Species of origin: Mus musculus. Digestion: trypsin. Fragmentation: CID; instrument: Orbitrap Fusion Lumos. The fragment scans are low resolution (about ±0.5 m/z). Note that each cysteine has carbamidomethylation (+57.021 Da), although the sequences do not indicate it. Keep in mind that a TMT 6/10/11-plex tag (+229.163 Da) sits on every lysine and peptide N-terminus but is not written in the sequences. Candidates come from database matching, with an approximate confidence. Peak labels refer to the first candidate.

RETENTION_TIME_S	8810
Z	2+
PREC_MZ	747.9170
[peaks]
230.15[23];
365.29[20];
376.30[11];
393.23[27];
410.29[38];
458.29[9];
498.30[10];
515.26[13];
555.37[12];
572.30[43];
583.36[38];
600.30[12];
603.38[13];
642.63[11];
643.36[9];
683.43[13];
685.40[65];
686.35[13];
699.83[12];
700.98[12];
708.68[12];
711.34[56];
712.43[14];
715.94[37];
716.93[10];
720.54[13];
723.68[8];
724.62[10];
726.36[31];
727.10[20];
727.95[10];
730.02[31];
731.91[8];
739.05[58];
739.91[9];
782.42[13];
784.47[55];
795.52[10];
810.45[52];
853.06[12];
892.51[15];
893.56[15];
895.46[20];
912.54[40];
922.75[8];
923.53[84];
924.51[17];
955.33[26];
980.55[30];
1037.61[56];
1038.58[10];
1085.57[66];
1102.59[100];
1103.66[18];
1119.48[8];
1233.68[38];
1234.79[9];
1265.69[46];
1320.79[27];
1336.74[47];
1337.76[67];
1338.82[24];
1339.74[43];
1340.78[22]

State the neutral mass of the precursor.
Neutral mass: 1493.819 Da; formula: (m/z − 1.00728) × 2.

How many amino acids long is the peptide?
The peptide is 11 residues long.

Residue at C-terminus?
Arginine, R.

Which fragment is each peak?
458.29 → y4
515.26 → y5
572.30 → y6
685.40 → y7
784.47 → y8
912.54 → y9
1102.59 → y10
393.23 → b1
583.36 → b2
711.34 → b3
810.45 → b4
923.53 → b5
980.55 → b6
1037.61 → b7
1233.68 → b9
1320.79 → b10
498.30 → y5-17
895.46 → y9-17
365.29 → a1
683.43 → a3
782.42 → a4
555.37 → a2 or y6-17
739.05 → parent-18(2+)
686.35 → y7+i
712.43 → b3+i
924.51 → b5+i
1038.58 → b7+i
1103.66 → y10+i
1234.79 → b9+i

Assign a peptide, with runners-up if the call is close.
YW(+3.99)QVLGGPVSR - 90%